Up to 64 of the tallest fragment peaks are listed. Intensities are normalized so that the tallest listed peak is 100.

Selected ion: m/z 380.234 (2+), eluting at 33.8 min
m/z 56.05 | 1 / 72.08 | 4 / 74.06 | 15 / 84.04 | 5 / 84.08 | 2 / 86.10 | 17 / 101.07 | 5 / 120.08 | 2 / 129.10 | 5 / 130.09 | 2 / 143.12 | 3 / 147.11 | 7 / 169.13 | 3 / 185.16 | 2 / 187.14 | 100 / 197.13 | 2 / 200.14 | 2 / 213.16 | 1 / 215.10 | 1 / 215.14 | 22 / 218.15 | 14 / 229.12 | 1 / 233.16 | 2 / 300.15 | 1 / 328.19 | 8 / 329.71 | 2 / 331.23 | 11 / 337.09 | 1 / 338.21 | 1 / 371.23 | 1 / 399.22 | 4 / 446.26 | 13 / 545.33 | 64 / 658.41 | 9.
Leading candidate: TLVDIAK (very strong, 99%)
Mods: none
Intensity explained: 93%
Bond coverage: 6 of 6
Residues whose order the peaks leave open: none
Ions assigned:
147.11 → y_1
218.15 → y_2
331.23 → y_3
446.26 → y_4
545.33 → y_5
658.41 → y_6
329.71 → y_6++
215.14 → b_2
129.10 → y_1-H2O
130.09 → y_1-NH3
200.14 → y_2-H2O
197.13 → b_2-H2O
74.06 → a_1
187.14 → a_2
371.23 → p-H2O++
185.16 → int LV-CO
213.16 → int LV
215.10 → int VD
229.12 → int DI
300.15 → int DIA
328.19 → int LVD
399.22 → int VDIA
72.08 → immonium V
84.08 → immonium K-NH3
86.10 → immonium L/I

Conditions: Sample species: Homo sapiens. Anti-Flag immunoprecipitation of G6PD, SDS-PAGE band excision, DTT/iodoacetamide, in-gel trypsin digestion, C18 desalting; nano reversed-phase LC (Reprosil, 60 min gradient), Q Exactive Plus positive mode, top-10 HCD. The digestion used trypsin. The technique used to fragment the peptides was HCD.